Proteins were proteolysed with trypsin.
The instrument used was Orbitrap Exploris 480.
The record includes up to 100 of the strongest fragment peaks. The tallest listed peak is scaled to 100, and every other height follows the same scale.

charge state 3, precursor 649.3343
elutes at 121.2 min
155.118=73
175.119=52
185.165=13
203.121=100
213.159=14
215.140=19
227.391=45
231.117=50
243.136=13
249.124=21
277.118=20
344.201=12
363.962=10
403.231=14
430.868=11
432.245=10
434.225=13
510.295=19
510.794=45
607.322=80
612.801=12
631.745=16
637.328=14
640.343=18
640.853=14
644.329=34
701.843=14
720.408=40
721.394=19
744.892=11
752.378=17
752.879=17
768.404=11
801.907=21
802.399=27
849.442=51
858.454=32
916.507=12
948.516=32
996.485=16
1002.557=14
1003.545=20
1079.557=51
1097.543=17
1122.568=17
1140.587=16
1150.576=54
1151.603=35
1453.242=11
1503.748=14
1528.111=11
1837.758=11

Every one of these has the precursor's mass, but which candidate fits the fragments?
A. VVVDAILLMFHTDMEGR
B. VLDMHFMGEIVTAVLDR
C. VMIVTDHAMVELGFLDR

VMIVTDHAMVELGFLDR, candidate C. Matched b and y ions: 1 for A, 3 for B and 17 for C.

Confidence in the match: confident, 99%
Peak assignments:
175.119,y1
185.165,internal-IV-CO
203.121,a2
213.159,internal-IV
215.140,internal-EL-CO
231.117,b2
243.136,internal-EL
344.201,b3
403.231,y3
434.225,b8^2
607.322,y5
644.329,y11^2
701.843,y12^2
720.408,y6
752.378,y13^2
752.879,y13^2+i
801.907,y14^2
849.442,y7
858.454,y15^2
948.516,y8
1079.557,y9
1097.543,b10
1503.748,y13